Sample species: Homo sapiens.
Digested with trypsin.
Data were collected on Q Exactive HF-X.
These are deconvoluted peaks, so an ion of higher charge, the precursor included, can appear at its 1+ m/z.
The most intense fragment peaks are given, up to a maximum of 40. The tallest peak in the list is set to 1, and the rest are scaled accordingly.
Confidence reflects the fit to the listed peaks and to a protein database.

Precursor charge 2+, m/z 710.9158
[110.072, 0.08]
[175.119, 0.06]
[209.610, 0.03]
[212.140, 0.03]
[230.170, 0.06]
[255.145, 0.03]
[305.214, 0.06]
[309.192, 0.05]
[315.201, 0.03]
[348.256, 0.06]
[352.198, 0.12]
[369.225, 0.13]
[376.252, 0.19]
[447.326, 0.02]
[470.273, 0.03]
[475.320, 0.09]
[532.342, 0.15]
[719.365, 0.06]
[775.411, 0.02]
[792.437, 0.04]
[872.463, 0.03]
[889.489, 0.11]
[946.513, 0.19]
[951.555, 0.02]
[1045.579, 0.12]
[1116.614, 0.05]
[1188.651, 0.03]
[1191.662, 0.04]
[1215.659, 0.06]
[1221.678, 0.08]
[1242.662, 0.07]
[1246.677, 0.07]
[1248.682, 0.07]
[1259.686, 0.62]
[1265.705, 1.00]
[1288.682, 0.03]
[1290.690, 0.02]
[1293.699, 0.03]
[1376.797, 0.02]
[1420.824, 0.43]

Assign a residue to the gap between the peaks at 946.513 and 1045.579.
The residue mass of valine (V) is 99.068, which matches the gap of 99.066.

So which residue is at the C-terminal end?
Arginine (R).

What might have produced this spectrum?
(tmtpro)-AVGPPPQTPPR
Probability correct: 0.99

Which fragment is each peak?
prec = 1420.824 | y9 = 946.513 | b1 = 376.252 | b3 = 532.342 | y3 = 369.225 | y3-NH3 = 352.198 | y10 = 1045.579 | y8 = 889.489 | b2 = 475.320 | a1 = 348.256 | tag ion = 305.214 | y1 = 175.119 | y7 = 792.437 | y2-NH3 = 255.145 | y4 = 470.273 | y8-NH3 = 872.463 | b7 = 951.555 | a2 = 447.326 | y7-NH3 = 775.411